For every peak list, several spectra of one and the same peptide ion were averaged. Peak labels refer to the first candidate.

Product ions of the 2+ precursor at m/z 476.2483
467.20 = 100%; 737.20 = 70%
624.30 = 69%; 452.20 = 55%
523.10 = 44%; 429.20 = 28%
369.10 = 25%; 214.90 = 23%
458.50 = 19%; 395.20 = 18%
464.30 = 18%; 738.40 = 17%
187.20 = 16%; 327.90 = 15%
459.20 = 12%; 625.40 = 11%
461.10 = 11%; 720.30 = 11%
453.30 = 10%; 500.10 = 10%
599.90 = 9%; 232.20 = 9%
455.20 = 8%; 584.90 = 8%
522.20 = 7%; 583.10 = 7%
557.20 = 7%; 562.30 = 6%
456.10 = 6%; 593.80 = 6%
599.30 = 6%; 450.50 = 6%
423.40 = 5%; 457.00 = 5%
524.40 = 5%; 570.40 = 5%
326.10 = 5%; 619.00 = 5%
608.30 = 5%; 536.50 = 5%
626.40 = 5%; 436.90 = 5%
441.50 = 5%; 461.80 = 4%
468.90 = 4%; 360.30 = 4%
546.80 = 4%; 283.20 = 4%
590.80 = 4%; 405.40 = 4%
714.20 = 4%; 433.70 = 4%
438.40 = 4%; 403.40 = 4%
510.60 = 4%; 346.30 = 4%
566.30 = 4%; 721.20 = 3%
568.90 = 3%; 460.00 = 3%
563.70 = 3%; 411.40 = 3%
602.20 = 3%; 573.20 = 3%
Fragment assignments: 232.20 (y2), 395.20 (y3), 452.20 (y4), 523.10 (y5), 624.30 (y6), 737.20 (y7), 369.10 (y7(2+)), 214.90 (b2), 327.90 (b3), 429.20 (b4), 500.10 (b5), 557.20 (b6), 720.30 (b7), 187.20 (a2), 467.20 (parent-H2O(2+)), 453.30 (y4+i), 625.40 (y6+i), 721.20 (b7+i)
Likeliest peptide: DVLTAGYGR
ID confidence: 99%
PTMs: none; Intensity explained: 66%; Bonds covered: 6 of 8

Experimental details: The sample was sourced from Escherichia coli. Fragment ions were generated by CID. Fragment m/z values are accurate only to about 0.5.